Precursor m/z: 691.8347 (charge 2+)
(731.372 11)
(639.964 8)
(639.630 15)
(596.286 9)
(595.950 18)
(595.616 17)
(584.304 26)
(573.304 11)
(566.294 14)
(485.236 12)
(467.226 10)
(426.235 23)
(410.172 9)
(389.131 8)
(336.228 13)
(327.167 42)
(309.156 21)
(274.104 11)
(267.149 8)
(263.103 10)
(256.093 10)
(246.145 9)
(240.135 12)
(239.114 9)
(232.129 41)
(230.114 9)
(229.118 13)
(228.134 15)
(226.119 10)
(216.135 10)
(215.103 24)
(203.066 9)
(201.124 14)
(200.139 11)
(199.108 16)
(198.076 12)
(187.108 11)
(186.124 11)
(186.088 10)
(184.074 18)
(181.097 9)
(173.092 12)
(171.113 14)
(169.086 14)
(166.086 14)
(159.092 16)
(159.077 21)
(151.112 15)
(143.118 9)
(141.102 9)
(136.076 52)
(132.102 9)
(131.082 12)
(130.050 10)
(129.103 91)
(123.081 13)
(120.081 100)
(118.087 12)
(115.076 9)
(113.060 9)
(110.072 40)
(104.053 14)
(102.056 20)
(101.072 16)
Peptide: ASPTQVFFDSANV (prob. 0.99)
Mods: none; Formula: C62H91N15O21; Theoretical neutral mass: 1381.6514 Da; Cleavages seen: 6 of 12; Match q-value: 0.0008; Measured neutral mass: 1381.655 Da; Order not fixed by the main ion series: A1-S2, P3-Q5, F8-A11
Peak annotations:
y1+: 118.087
y2+: 232.129
b2+: 159.077
b5+: 485.236
b6+: 584.304
b7+: 731.372
y2-NH3+: 215.103
b5-H2O+: 467.226
b6-H2O+: 566.294
a2+: 131.082
a3+: 228.134
int. DSA-H2O: 256.093
int. DSA: 274.104
int. PTQ-H2O: 309.156
int. PTQ: 327.167
int. FFD: 410.172
int. PTQV: 426.235
int. PTQVF: 573.304
Q immonium: 101.072
F immonium: 120.081

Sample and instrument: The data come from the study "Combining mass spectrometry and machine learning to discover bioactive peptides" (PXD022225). Sample species: Mus musculus. Sample details: material: brain; strain: C57BL/KS; genotype: Lepr db/+; health: lean control; time: age 15 weeks. The samples were not digested with a protease. Fragmentation method: HCD.